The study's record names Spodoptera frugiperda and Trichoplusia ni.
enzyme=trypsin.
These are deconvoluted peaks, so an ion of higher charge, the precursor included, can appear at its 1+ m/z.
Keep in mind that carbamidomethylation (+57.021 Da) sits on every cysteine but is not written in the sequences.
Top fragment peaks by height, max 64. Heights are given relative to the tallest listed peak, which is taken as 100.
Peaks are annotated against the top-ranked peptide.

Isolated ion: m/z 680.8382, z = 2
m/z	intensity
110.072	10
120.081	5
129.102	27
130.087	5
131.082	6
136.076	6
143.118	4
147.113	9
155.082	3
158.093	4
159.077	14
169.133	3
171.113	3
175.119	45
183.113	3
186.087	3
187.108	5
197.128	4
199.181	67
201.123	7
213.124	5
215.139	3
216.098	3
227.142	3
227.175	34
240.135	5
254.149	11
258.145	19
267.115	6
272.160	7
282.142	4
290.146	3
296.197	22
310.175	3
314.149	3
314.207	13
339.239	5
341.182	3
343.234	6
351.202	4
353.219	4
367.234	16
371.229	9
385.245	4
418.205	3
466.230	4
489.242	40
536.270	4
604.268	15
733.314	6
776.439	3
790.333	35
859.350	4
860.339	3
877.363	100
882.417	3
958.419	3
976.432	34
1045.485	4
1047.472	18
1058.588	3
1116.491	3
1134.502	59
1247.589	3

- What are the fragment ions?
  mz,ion
175.119,y1
290.146,y2
418.205,y3
489.242,y4
604.268,y5
733.314,y6
790.333,y7
877.363,y8
976.432,y9
1047.472,y10
1134.502,y11
1247.589,y12
227.175,b2
314.207,b3
385.245,b4
158.093,y1-NH3
859.350,y8-H2O
860.339,y8-NH3
958.419,y9-H2O
1116.491,y11-H2O
296.197,b3-H2O
367.234,b4-H2O
199.181,a2
131.082,int. SA-CO
143.118,int. AV-CO
159.077,int. SA
171.113,int. AV
183.113,int. LS-H2O
187.108,int. VS
201.123,int. LS
240.135,int. SAV-H2O
254.149,int. LSA-H2O
258.145,int. SAV
272.160,int. LSA
371.229,int. LSAV

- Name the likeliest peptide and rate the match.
  LLSAVSGEDAQDR [near certain, 99%]

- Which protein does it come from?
  Eukaryotic translation initiation factor 3 subunit A (LOC118274470, A0A9R0DT39, Spodoptera frugiperda), residues 130 to 142 (shared; other genes: 2).

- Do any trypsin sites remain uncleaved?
  It has none.